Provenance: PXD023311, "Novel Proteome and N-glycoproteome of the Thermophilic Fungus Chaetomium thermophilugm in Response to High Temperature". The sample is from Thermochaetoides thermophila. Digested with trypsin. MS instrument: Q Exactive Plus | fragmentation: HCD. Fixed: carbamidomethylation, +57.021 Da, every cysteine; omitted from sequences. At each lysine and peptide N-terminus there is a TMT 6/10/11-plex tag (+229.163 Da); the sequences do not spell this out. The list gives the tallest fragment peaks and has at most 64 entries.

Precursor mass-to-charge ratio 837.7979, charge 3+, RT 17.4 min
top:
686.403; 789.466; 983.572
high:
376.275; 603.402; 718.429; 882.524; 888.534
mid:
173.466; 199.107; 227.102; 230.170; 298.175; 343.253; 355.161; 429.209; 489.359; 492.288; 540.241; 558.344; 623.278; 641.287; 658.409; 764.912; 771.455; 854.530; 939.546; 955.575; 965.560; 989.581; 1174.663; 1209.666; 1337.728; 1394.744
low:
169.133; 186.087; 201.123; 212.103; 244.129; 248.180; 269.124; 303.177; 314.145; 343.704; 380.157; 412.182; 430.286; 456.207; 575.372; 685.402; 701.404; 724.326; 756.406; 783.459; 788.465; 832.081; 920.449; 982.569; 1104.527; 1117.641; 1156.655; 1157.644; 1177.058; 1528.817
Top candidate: ISQQPVTPEQGQTVAN[Deamidated]NIK
Confidence: confident, 98%
Mass error: -1.1 ppm
Observed mass: 2510.372 Da
Annotated peaks: 376.28: y1+ | 489.36: y2+ | 603.40: y3+ | 718.43: y4+ | 789.47: y5+ | 888.53: y6+ | 989.58: y7+ | 1117.64: y8+ | 1174.66: y9+ | 1528.82: y12+ | 764.91: y12++ | 343.25: b1+ | 430.29: b2+ | 558.34: b3+ | 686.40: b4+ | 783.46: b5+ | 882.52: b6+ | 983.57: b7+ | 1209.67: b9+ | 1337.73: b10+ | 1394.74: b11+ | 701.40: y4-NH3+ | 1156.66: y9-H2O+ | 1157.64: y9-NH3+ | 965.56: b7-H2O+ | 658.41: a4+ | 854.53: a6+ | 955.58: a7+ | 186.09: int(QG) | 199.11: int(TP) | 201.12: int(VT) | 227.10: int(PE) | 298.18: int(PVT) | 314.15: int(QGQ) | 355.16: int(PEQ) | 412.18: int(PEQG) | 456.21: int(TPEQ) | 540.24: int(PEQGQ) | 641.29: int(PEQGQT) | 230.17: whole tag